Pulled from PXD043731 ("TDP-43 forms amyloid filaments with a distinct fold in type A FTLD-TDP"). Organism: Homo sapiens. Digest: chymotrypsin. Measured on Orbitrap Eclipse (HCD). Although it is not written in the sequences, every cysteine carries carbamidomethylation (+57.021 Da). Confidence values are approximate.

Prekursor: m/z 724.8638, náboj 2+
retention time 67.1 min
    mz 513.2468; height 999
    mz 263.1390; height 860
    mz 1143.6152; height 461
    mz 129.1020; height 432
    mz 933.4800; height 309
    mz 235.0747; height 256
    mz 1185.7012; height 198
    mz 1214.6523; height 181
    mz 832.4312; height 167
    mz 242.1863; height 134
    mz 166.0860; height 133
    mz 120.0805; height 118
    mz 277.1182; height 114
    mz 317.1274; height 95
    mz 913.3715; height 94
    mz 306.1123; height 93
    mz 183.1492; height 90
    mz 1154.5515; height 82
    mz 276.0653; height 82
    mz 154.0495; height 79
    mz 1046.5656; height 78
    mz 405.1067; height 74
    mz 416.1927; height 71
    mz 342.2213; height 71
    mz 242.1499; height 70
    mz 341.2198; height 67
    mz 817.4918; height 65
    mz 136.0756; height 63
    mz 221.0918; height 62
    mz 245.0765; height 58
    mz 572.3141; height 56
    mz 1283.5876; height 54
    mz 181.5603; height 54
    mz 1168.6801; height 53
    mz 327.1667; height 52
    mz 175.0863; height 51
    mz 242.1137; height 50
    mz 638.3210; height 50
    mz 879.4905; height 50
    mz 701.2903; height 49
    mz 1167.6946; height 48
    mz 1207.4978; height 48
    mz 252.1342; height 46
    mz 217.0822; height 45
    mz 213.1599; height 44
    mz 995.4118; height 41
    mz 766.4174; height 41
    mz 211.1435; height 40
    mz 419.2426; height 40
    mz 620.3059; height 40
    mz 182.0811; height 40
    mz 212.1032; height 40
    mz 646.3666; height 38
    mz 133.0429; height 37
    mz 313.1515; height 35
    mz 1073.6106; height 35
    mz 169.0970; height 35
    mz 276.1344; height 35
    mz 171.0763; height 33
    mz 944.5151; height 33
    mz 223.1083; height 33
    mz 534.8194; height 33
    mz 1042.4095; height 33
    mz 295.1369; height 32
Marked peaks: 120.0805: immonium F | 166.0860: y1 | 171.0763: b2-CH4SO | 235.0747: b2 | 242.1137: b3-CH4SO | 263.1390: y2 | 306.1123: b3 | 419.2426: y3 | 572.3141: y10++ | 646.3666: y5 | 832.4312: y7 | 933.4800: y8 | 1046.5656: y9 | 1143.6152: y10 | 1214.6523: y11
Proposed sequence: SM[Oxidation]APITGENIRPF
ID confidence: confident, 99%
Not ruled out: none close
Modified residues: oxidation on M2
Formula: C63H101N17O20S
Precursor mass error: +0.1 ppm
Bond coverage: 9 of 12
Source protein: Collagen alpha-1(IV) chain (COL4A1, P02462)
Taxon: Homo sapiens
Specificity: one end was not made by the enzyme
Order not shown by the fragments: S1-M2, G7-E8, N9-I10